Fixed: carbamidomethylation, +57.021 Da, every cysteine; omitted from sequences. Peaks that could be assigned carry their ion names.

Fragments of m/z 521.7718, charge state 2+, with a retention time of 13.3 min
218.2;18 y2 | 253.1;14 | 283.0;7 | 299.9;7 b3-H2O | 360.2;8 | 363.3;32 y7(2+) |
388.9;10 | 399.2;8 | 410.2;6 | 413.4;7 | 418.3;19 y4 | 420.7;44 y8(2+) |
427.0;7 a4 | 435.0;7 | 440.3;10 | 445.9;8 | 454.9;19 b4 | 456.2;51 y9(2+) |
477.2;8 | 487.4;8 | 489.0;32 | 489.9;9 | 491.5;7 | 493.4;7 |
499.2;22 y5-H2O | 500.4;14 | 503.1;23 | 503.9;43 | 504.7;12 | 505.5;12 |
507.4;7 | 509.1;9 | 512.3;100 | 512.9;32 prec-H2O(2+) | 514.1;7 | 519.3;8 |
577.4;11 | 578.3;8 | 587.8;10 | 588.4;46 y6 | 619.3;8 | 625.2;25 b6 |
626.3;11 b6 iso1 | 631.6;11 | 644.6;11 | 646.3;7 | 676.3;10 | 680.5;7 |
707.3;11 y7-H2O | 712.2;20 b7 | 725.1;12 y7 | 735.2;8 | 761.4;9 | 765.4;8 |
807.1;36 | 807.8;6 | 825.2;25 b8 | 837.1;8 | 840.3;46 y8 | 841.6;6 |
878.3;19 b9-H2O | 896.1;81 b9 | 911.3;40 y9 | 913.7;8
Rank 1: MADHAVSIAK (very high, 99%)
PTMs: none; Chemical formula: C44H75N13O14S; Theoretical neutral mass: 1041.5277 Da; Precursor mass error: +1.3 ppm; Bonds covered: 8 of 9; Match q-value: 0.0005; Source protein: Phosphate-specific transport system accessory protein PhoU (C8U37_106149, A0A2T5IMH4); Position in protein: 93-102; Precursor neutral mass: 1041.529 Da; Order taken from the database: A5-V6

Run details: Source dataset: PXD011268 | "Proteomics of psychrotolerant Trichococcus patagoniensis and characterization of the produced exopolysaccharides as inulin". Source organism: Trichococcus patagoniensis. Cells lysed by French press; 40 µg protein run briefly on SDS gel, Coomassie stained, reduced and carbamidomethylated, cut into 4 slices, in-gel trypsin digestion; nanoLC–LTQ-Orbitrap XL MS/MS. The sample: strain: DSM 18806T; material: cells; treatment: growth at 30 °C; extract: French press lysate, in-gel tryptic digest; fraction: gel slice c. The digest was prepared with trypsin. Acquired with CID fragmentation. Low-resolution MS/MS; allow 0.5 m/z on fragment masses.